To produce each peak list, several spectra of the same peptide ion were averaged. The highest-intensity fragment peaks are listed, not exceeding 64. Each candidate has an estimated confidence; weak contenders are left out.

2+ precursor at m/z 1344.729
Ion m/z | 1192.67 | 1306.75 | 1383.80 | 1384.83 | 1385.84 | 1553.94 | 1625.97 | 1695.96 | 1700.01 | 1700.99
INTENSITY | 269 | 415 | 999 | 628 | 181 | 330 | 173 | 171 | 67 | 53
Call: [iTRAQ8plex]-NIDFAQAAGLPLAIETADEGLVR
Chance of being right: 60%
Marked peaks:
- 1192.67: b9
- 1383.80: y13
- 1384.83: y13 M+1
- 1553.94: y15
- 1695.96: y17
- 1700.01: b14
- 1700.99: b14 M+1

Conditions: Species: Arabidopsis thaliana. MS2 fragmentation method: CID. The fragment scans are low resolution (about ±0.5 m/z).